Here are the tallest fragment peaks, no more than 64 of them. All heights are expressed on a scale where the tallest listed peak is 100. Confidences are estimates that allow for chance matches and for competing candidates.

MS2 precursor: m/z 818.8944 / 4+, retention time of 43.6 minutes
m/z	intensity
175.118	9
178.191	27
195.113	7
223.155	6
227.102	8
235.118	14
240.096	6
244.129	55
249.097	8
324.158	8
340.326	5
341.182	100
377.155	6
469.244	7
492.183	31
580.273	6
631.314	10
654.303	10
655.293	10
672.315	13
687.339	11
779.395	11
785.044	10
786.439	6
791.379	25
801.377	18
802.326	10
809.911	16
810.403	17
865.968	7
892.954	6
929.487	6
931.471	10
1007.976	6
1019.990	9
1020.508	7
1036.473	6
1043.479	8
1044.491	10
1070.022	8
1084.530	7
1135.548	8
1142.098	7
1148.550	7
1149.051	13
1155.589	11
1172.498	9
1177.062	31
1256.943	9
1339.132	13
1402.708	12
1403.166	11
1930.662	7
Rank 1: [-17.0265]-QHQDMPAPRPPGPRPAPPQQEGPPEQQPPQ
Match confidence: highly likely
PTMs: cyclisation to pyroglutamate on the N-terminus
Theoretical neutral mass: 3271.5581 Da
Mass error: -2.9 ppm
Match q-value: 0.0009
Protein's organism: Homo sapiens
Observed mass: 3271.548 Da
Residues the ladder does not order: Q1-H2, M5-E21, P23-Q26, P29-Q30
Explained peaks:
ion	m/z
y(2)	244.129
y(3)	341.182
y(4)	469.244
b(2)	249.097
b(3)	377.155
b(4)	492.183
b(21)++	1148.550
b(22)++	1177.062
b(22)+++	785.044
y(2)-NH3	227.102
y(3)-NH3	324.158
y(5)-NH3	580.273
int PP	195.113
b(21)++ isotope	1149.051

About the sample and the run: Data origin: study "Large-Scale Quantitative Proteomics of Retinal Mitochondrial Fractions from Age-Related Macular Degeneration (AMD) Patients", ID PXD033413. Species of origin: Homo sapiens. Proteins were subjected to digestion with trypsin. The experiment used Orbitrap Fusion Lumos as its mass spectrometer.